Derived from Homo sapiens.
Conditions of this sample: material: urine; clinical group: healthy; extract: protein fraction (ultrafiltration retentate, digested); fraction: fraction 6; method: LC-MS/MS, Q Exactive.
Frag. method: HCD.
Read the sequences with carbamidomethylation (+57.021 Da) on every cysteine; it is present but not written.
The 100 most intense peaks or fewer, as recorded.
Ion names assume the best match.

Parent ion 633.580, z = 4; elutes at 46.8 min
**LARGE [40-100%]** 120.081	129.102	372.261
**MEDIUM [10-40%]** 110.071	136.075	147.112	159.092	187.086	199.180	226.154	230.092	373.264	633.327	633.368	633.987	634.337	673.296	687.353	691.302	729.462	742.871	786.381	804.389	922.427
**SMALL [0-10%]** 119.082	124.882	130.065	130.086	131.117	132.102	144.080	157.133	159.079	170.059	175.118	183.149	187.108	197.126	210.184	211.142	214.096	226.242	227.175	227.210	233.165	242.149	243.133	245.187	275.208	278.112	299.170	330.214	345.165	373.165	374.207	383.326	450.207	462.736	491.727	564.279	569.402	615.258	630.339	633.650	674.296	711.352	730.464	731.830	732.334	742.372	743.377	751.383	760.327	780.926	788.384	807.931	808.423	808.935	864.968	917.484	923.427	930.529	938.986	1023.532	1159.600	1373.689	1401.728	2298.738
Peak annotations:
y1 +K 147.112
y2 +K 275.208
y3 +P 372.261
y6 +PFI 729.462
y8 +NS 930.529
y10 +ND 1159.600
y12 +DV 1373.689
y12(2+) 687.353
y13(2+) +Q 751.383
y14(2+) +L 807.931
b7 691.302
b8 +I 804.389
b9 +I 917.484
y1-18 129.102
y1-17 130.086
y13-18(2+) 742.372
y13-17(2+) 742.871
b7-18 673.296
b8-18 786.381
immonium F 120.081
y3+i 373.264
b7-18+i 674.296
y6+i 730.464
y13-17(2+)+i 743.377
Best hit: TCTGTLGIILQDVNDNSPFIPKK 90%
Formula: C111H183N29O36S
Source protein: Desmocollin-2 (DSC2, Q02487)
Protein positions: 558-580
Organism: Homo sapiens
Neutral mass: 2530.291 Da